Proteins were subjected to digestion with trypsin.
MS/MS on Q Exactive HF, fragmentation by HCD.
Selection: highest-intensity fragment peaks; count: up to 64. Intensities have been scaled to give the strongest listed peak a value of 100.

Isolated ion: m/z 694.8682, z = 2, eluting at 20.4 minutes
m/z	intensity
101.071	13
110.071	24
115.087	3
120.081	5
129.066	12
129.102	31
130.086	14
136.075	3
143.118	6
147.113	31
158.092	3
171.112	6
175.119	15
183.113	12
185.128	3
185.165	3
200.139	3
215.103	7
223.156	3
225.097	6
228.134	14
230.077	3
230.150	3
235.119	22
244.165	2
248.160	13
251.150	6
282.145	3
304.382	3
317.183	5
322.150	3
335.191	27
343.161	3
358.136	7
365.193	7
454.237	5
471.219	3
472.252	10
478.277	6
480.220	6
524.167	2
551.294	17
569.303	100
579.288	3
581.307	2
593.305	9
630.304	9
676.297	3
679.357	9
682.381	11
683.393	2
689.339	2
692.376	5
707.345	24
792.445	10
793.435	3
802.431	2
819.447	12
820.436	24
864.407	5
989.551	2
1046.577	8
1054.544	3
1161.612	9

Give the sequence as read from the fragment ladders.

A precursor at m/z 694.8682 with charge 2+ means a neutral mass of 1387.722 Da.

Starting from water plus a proton (19.018), the y series reads from the C-terminus:
y1 147.113: +128.095 = K
y2 248.160: +101.047 = T
y3 335.191: +87.031 = S
y4 472.252: +137.061 = H
y5 569.303: +97.051 = P
y6 682.381: +113.078 = L/I
y7 819.447: +137.066 = H
y9 989.551: +170.104 = possibly A + V, or G + L/I (order not shown)
y10 1046.577: +57.026 = G
y11 1161.612: +115.035 = D
From the last y ion to the whole peptide (MH+): 227.12 = possibly L/I + N, or Q + V (order not shown)

In the b series, reading runs from the N-terminus and begins at a proton (1.007):
b(n) 129.066: +128.059 = possibly Q, or A + G (order not shown)
b(n) 228.134: +99.068 = V
b(n) 343.161: +115.027 = D
b(n) 707.345: +364.184 = a stretch of undetermined residues
b(n) 820.436: +113.091 = L/I
b(n) 1054.544: +234.108 = possibly A + Y, or F + S, or H + P (order not shown)
End of the b ladder to MH+ - H2O: 316.17 = a stretch of undetermined residues

Sequence with mass gaps: [128.059 Da]VDG[170.104 Da]HLPHSTK. I and L are not distinguished.

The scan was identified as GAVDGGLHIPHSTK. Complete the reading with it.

128.059 = GA (calculated 128.059)
170.104 = GL (calculated 170.106)
The peptide's calculated mass is 1387.721 Da.

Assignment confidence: 0.99
Fragment annotation: 101.071 [a2], 110.071 [immonium H], 129.066 [b2], 129.102 [y1-H2O], 130.086 [y1-NH3], 143.118 [int(AV-CO)], 147.113 [y1], 171.112 [int(AV)], 200.139 [a3], 215.103 [int(VD)], 223.156 [int(LH-CO)], 225.097 [int(HS)], 228.134 [b3], 230.077 [int(DGG)], 230.150 [y2-H2O], 235.119 [int(PH)], 248.160 [y2], 251.150 [int(LH)], 317.183 [y3-H2O], 322.150 [int(PHS)], 335.191 [y3], 343.161 [b4], 365.193 [int(GGLH)], 454.237 [y4-H2O], 472.252 [y4], 551.294 [y5-H2O], 569.303 [y5], 581.307 [y11(2+)], 682.381 [y6], 689.339 [b8-H2O], 707.345 [b8], 819.447 [y7], 820.436 [b9], 989.551 [y9], 1046.577 [y10], 1054.544 [b11], 1161.612 [y11]